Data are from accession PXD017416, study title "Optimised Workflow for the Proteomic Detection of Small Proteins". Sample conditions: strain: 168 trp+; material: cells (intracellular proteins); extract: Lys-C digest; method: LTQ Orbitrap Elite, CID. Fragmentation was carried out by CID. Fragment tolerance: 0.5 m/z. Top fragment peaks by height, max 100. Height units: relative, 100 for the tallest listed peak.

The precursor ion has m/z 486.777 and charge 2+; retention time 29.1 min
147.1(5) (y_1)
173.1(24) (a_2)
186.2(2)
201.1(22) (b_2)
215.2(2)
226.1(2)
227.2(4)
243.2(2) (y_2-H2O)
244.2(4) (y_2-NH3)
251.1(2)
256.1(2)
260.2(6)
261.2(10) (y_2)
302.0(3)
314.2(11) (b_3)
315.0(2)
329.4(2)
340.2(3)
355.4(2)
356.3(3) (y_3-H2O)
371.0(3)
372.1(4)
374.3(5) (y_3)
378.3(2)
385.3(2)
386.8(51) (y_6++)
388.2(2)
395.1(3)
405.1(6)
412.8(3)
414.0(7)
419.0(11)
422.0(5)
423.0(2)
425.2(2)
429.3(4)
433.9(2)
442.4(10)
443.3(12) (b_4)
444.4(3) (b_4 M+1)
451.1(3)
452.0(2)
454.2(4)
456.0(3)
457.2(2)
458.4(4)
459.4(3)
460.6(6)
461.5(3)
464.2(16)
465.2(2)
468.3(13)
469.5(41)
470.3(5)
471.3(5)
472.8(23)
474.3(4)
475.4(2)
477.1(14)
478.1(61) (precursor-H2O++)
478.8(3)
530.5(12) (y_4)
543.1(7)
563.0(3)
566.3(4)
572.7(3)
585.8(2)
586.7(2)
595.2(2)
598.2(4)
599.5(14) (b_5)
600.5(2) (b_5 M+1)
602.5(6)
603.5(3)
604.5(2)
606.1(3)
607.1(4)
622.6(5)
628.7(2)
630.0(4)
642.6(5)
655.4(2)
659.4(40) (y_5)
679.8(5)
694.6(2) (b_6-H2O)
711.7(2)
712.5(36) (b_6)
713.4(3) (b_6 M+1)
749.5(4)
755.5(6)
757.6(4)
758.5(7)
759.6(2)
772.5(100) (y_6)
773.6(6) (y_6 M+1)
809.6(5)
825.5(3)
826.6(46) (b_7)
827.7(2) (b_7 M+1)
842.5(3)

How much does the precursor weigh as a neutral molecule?
971.539 Da, the result of (m/z minus 1.00728) times 2.

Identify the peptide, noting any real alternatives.
SLLERLNQ, 0.99

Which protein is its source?
Uncharacterized protein YqeY (yqeY, P54464), residues 2 to 9.